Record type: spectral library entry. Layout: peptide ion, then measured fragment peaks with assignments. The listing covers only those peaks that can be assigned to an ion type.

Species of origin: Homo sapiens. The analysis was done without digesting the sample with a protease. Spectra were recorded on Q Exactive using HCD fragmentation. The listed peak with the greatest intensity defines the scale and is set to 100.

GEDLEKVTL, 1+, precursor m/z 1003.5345
72.082  6 = immonium V, 84.081  13 = immonium K-NH3, 86.097  16 = immonium L/I, 201.124  5 = int. VT, 229.119  6 = int. DL, 240.134  19 = int. EK-H2O, 243.134  6 = int. LE, 258.146  11 = int. EK, 302.097  20 = b3, 357.216  4 = int. EKV
358.159  6 = int. EDL, 387.187  11 = a4, 415.187  14 = b4, 460.313  21 = y4, 516.230  16 = a5, 526.216  7 = b5-H2O, 544.225  41 = b5, 589.359  6 = y5, 672.321  17 = b6, 743.395  11 = a7
753.376  20 = b7-H2O, 771.387  100 = b7, 854.428  6 = b8-H2O, 855.407  6 = b8-NH3, 872.436  26 = b8
How sure: 0.99

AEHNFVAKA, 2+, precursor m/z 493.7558
72.082  68 = immonium V, 84.045  18 = immonium E-H2O, 84.081  93 = immonium K-NH3, 102.055  25 = immonium E, 110.072  80 = immonium H, 120.081  22 = immonium F, 173.092  46 = a2, 200.139  62 = y2-H2O, 201.087  41 = b2, 201.124  18 = y2-NH3
218.150  65 = y2, 289.187  29 = y3, 320.136  12 = b3-H2O, 338.146  35 = b3, 393.717  100 = y7^2, 449.232  16 = b8^2, 452.188  25 = b4, 458.237  37 = y8^2, 485.247  21 = precursor-NH3^2, 498.246  13 = int. HNFV
535.324  12 = y5, 571.262  16 = a5, 599.255  46 = b5, 649.368  26 = y6, 698.324  62 = b6, 741.370  12 = a7, 752.336  13 = b7-NH3, 769.363  75 = b7, 786.424  29 = y7
How sure: 0.99